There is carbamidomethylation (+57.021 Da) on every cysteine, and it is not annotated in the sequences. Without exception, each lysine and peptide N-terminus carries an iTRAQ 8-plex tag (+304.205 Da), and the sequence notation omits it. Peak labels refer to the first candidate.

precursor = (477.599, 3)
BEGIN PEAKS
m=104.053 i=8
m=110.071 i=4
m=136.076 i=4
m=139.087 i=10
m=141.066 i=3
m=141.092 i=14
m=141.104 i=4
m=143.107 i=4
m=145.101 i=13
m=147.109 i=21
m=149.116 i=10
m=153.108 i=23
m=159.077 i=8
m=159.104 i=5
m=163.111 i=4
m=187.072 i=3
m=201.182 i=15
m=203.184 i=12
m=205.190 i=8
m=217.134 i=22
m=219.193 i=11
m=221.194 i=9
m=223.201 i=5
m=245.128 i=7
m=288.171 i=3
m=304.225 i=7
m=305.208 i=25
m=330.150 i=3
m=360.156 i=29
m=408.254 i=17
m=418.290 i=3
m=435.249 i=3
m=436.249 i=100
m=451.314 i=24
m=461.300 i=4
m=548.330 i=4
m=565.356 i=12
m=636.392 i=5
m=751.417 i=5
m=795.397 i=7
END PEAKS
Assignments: Imm-M at 104.05; cleaved tag at 305.21; a1 at 408.25; b1 at 436.25; y1 at 451.31; y2-NH3 at 548.33; y2 at 565.36; y3 at 636.39; y4 at 751.42; b4 at 795.40
Interpretation: MPFDANK, probability 99%
Matched intensity: 43%
Measured neutral mass: 1429.775 Da

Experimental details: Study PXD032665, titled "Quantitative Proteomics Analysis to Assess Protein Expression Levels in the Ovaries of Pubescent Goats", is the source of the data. The material is from Capra hircus. Experimental condition: strain: Anhui white goat; material: ovary; itraq mix: prepubertal and pubertal ovaries. Digestion enzyme: trypsin. Recorded on Q Exactive HF.